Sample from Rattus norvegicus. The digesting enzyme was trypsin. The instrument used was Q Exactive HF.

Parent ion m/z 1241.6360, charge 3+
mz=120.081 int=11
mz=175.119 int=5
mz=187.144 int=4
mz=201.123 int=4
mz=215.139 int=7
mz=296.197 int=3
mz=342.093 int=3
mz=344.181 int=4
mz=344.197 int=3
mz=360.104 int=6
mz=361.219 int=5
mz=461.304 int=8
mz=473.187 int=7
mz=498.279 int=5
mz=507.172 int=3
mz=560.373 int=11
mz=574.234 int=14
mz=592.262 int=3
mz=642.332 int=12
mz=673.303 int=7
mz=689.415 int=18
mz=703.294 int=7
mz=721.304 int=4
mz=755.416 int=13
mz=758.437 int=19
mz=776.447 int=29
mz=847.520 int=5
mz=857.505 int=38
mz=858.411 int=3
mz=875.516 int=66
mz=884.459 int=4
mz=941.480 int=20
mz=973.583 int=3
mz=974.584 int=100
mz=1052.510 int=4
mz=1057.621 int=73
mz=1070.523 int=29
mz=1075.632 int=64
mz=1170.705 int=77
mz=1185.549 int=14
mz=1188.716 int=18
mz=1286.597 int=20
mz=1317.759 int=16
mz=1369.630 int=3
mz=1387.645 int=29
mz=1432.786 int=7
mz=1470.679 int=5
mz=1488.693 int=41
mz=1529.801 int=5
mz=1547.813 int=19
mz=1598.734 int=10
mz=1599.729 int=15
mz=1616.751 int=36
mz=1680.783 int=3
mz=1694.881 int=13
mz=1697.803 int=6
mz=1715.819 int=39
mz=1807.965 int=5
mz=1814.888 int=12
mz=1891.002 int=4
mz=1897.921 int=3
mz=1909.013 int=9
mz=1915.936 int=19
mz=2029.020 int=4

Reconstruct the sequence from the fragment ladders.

Charge 3+ and m/z 1241.6360 put the neutral mass of the precursor at 3721.886 Da.

Beginning at water plus a proton (19.018), read the y ions from the C-terminus:
y1 175.119: +156.101 = R
y3 361.219: +186.100 = maybe S + V; order not shown
y4 498.279: +137.060 = H
y6 642.332: +144.053 = maybe G + S; order not shown
y7 755.416: +113.084 = L/I
y8 884.459: +129.043 = E
y9 941.480: +57.021 = G
y10 1070.523: +129.043 = E
y11 1185.549: +115.026 = D
y12 1286.597: +101.048 = T
y13 1387.645: +101.048 = T
y14 1488.693: +101.048 = T
y15 1616.751: +128.058 = Q
y16 1715.819: +99.068 = V
y17 1814.888: +99.069 = V
y18 1915.936: +101.048 = T
y19 2029.020: +113.084 = L/I
From the last y ion up to MH+: 1693.87 = an open gap

From a start of one proton (1.007), the b ions read from the N-terminal end:
b 461.304: +460.297 = maybe R, or G + V, after taking off the terminal +304.21; order not shown
b 560.373: +99.069 = V
b 689.415: +129.042 = E
b 776.447: +87.032 = S
b 875.516: +99.069 = V
b 974.584: +99.068 = V
b 1075.632: +101.048 = T
b 1188.716: +113.084 = L/I
b 1317.759: +129.043 = E
b 1432.786: +115.027 = D
b 1547.813: +115.027 = D
b 1694.881: +147.068 = F
b 1807.965: +113.084 = L/I
b 1909.013: +101.048 = T

Partial sequence: [gap 460.297]VESVVTLEDDFLTVVQTTTDEGEL[gap 144.053]H[gap 186.100]R. L = Leu or Ile.

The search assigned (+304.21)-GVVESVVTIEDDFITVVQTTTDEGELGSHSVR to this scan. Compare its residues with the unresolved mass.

- (+304.21)-GV: calculated 460.297, observed 460.297
- GS: calculated 144.053, observed 144.053
- SV: calculated 186.100, observed 186.100
Whole peptide: calculated 3721.886 Da, measured 3721.886.

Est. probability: 0.99
Ion assignments: 120.081 immonium F | 175.119 y_1 | 187.144 internal-TI-CO | 201.123 internal-VT | 215.139 internal-TI | 342.093 internal-EDD-H2O | 344.181 internal-TIE | 344.197 y_3-NH3 | 360.104 internal-EDD | 361.219 y_3 | 461.304 b_2 | 473.187 internal-IEDD | 498.279 y_4 | 507.172 internal-EDDF | 560.373 b_3 | 642.332 y_6 | 689.415 b_4 | 755.416 y_7 | 758.437 b_5-H2O | 776.447 b_5 | 847.520 a_6 | 857.505 b_6-H2O | 858.411 y_16²⁺ | 875.516 b_6 | 884.459 y_8 | 941.480 y_9 | 974.584 b_7 | 1052.510 y_10-H2O | 1057.621 b_8-H2O | 1070.523 y_10 | 1075.632 b_8 | 1170.705 b_9-H2O | 1185.549 y_11 | 1188.716 b_9 | 1286.597 y_12 | 1317.759 b_10 | 1369.630 y_13-H2O | 1387.645 y_13 | 1432.786 b_11 | 1470.679 y_14-H2O | 1488.693 y_14 | 1529.801 b_12-H2O | 1547.813 b_12 | 1598.734 y_15-H2O | 1599.729 y_15-NH3 | 1616.751 y_15 | 1694.881 b_13 | 1697.803 y_16-H2O | 1715.819 y_16 | 1807.965 b_14 | 1814.888 y_17 | 1891.002 b_15-H2O | 1897.921 y_18-H2O | 1909.013 b_15 | 1915.936 y_18 | 2029.020 y_19